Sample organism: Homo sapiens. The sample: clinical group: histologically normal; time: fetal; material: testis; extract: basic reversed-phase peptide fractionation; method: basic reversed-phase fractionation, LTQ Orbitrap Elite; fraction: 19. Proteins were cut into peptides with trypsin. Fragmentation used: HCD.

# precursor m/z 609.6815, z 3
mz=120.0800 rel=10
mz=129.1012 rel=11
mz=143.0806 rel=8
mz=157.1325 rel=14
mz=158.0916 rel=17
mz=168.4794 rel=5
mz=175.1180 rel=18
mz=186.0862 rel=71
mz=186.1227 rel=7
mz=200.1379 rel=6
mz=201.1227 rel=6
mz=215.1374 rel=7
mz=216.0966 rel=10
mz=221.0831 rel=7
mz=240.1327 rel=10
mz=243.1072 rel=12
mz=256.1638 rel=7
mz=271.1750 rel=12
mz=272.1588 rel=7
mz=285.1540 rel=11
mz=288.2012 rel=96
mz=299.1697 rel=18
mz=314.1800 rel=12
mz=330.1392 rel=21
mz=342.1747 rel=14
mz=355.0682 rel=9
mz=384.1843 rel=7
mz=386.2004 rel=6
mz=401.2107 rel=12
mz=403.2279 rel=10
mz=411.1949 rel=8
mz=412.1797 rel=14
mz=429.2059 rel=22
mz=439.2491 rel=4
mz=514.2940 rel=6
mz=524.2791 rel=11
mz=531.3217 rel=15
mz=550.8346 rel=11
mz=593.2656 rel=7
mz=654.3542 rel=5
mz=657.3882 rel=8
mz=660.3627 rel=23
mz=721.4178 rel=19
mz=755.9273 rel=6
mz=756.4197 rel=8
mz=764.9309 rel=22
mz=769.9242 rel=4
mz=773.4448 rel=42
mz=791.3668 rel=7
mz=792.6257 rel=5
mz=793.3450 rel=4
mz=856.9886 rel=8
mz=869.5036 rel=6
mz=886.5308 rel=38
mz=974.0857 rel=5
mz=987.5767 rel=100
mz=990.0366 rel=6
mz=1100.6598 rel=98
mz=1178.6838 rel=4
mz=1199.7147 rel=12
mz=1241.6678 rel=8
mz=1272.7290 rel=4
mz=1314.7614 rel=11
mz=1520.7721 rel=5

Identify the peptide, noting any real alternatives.
(carb)-AALSGANVLTLIEKDIR - confident

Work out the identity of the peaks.
a2 = 158.0916 | y1 = 175.1180 | b2 = 186.0862 | internal LS = 201.1227 | internal LT = 215.1374 | internal SGA = 216.0966 | internal GAN = 243.1072 | a3 = 271.1750 | internal ALS = 272.1588 | internal ANV = 285.1540 | y2 = 288.2012 | b3 = 299.1697 | internal SGAN = 330.1392 | internal GANV = 342.1747 | b4 = 386.2004 | y3 = 403.2279 | y4-17 = 514.2940 | y4 = 531.3217 | y9^2 = 550.8346 | y11^2 = 657.3882 | y5 = 660.3627 | y13^2 = 721.4178 | y14-18^2 = 755.9273 | y6-17 = 756.4197 | y14^2 = 764.9309 | y6 = 773.4448 | y16^2 = 856.9886 | y7-17 = 869.5036 | y7 = 886.5308 | y8 = 987.5767 | y9 = 1100.6598